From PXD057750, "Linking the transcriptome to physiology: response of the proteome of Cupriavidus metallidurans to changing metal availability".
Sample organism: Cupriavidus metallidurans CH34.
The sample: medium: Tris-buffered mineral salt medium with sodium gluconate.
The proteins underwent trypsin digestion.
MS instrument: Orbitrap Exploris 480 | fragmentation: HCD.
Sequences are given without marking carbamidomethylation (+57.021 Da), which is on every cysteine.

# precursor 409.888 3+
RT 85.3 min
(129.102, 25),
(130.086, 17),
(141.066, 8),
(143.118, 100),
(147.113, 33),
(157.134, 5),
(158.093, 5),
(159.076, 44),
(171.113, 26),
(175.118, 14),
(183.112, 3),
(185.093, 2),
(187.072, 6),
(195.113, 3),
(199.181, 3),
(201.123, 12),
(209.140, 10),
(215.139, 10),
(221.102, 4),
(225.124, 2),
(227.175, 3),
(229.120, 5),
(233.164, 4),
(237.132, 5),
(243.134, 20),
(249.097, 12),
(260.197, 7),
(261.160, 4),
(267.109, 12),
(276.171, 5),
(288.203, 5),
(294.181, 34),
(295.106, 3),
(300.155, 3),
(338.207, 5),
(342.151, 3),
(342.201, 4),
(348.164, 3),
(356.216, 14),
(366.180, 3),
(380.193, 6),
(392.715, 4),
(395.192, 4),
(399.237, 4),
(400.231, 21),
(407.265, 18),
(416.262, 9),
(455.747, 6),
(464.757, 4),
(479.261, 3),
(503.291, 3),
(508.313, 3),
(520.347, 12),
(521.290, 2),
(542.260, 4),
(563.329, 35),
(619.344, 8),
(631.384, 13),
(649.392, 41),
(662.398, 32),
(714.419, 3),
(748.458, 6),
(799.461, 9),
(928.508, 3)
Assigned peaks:
y1	175.118
y2	288.203
y3	416.262
y4	563.329
y5	662.398
y6	799.461
y6++	400.231
y7	928.508
y7++	464.757
y8++	521.290
b2	187.072
b3	300.155
y1-NH3	158.093
y3-NH3	399.237
y7-H2O++	455.747
a2	159.076
internal-EHV-H2O	348.164
internal-EHV	366.180
internal-LEH	380.193
internal-LEHV	479.261
ID: DALEHVFQLR
Assignment confidence: 99%
Chemical formula: C55H86N16O16
Matched intensity: 29%
Backbone bonds with an ion: 8 of 9
Source protein: Transcriptional regulator, GntR family (Rmet_4447, Q1LEW4)
Location: 109-118
Organism: Cupriavidus metallidurans
Neutral mass: 1226.642 Da
Order not fixed by the main ion series: D1-A2